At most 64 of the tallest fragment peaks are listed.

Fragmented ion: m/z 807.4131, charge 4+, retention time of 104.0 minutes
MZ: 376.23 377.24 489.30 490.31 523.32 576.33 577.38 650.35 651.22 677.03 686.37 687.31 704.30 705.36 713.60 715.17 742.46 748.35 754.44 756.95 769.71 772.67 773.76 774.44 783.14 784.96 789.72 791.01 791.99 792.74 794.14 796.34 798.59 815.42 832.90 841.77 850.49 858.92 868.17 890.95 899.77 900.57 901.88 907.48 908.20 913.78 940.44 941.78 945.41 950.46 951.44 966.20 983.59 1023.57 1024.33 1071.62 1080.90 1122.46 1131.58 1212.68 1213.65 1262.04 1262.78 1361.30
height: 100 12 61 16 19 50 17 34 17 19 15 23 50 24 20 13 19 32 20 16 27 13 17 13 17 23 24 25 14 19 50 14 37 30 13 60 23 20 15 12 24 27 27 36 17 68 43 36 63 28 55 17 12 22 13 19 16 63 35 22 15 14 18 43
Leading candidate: QELEQHSVDTASTSDAVTFITYVQSLK(+229.16) - very strong
Theoretical neutral mass: 3225.6244 Da
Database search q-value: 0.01
Organism: Mus musculus
Observed mass: 3225.623 Da
Ion assignments:
ion	m/z
y1	376.23
y1 13C	377.24
y2	489.30
y2 13C	490.31
y3	576.33
y3 13C	577.38
y4-H2O	686.37
y4	704.30
y4 13C	705.36
b14-H2O++ or b6-NH3	748.35
b16++	850.49
b17-H2O++	890.95
b17++	899.77
b18++	950.46
b8 or y15++	951.44
b20-H2O++	1071.62
y18++ or b20++	1080.90
b22++	1212.68
b23++	1262.04

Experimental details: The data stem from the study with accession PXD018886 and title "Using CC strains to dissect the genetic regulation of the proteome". The sample originates from Mus musculus. Conditions of this sample: material: liver; strain: Collaborative Cross inbred strains (mixed); mixed: 10 Collaborative Cross mice of both sexes plus pooled reference channel. For digestion, trypsin was used. Instrument used: Orbitrap Fusion Lumos. Fragmentation used: CID. Fragment tolerance: 0.5 m/z.